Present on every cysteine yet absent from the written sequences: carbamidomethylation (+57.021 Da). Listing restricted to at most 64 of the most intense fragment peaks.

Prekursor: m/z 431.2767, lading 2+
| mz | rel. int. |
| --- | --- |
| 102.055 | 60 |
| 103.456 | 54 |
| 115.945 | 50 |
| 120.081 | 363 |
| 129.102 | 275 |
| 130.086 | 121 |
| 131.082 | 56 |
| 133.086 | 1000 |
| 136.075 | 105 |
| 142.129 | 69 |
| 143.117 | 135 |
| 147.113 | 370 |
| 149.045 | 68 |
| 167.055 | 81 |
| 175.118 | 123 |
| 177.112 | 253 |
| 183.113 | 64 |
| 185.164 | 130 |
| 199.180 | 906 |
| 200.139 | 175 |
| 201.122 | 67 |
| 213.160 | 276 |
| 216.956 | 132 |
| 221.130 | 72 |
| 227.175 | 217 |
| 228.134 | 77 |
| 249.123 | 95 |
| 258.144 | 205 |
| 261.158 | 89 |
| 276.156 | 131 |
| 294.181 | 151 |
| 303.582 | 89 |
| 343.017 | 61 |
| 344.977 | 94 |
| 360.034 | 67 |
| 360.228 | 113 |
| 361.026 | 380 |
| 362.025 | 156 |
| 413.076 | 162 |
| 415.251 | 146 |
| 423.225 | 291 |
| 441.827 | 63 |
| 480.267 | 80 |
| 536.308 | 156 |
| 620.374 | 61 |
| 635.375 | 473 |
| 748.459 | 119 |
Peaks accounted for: y1 +K 147.113; y2 +E 276.156; y3 +F 423.225; y4 +L 536.308; y5 +V 635.375; y6 +I 748.459; b2 +II 227.175; y1-H2O 129.102; y1-NH3 130.086; y2-H2O 258.144; a2 199.180; int(VLF) 360.228; Imm-E 102.055; Imm-F 120.081
Assignment: IIVLFEK
Confidence in the match: 99%
Modifications: none; Formula: C43H72N8O10; Monoisotopic mass: 860.5371 Da; Explained intensity: 45%; Bond coverage: 6 of 6; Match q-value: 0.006; Protein match: Uncharacterized protein (H312_00434, A0A059F4Y8); Protein positions: 225-231; Organism: Anncaliia algerae; Neutral mass: 860.539 Da; Order taken from the database: none

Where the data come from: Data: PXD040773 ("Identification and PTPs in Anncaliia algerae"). Species sampled: Anncaliia algerae. The sample: material: purified polar tubes from germinated spores; extract: total extract: 2.5% SDS with 100 mM DTT. Digestion: trypsin. Instrument used: Q Exactive HF. Fragmentation used: HCD.